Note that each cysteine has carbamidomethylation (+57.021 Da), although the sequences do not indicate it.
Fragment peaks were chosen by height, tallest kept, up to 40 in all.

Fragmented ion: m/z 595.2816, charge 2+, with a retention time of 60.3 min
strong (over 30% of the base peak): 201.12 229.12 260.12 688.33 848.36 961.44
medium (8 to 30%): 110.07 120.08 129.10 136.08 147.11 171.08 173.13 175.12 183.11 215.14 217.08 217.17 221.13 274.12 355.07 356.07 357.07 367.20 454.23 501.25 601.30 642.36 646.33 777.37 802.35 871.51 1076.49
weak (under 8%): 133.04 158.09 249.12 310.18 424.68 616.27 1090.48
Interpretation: VEICSFSGYK
Certainty: secure
Runners-up: -
Modified residues: only the fixed ones | Matched intensity: 62% | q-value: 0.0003 | From protein: Ribosome biogenesis protein RLP24 (A0A0F7SGX5) | Precursor neutral mass: 1188.549 Da | Order not shown by the fragments: none
Identified fragments: b2 (229.12) | a2 (201.12) | y7 (848.36) | y8 (961.44) | y6 (688.33) | y4 (454.23) | F immonium (120.08) | y1 (147.11) | Y immonium (136.08) | y3 (367.20) | y1-H2O (129.10) | internal-IC (274.12) | y5 (601.30) | C(cam) immonium (133.04) | y7++ (424.68) | y2 (310.18) | y9 (1090.48)

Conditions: Biological source: Phaffia rhodozyma. The digestion used trypsin. Precursors were fragmented using HCD; instrument: Q Exactive HF-X.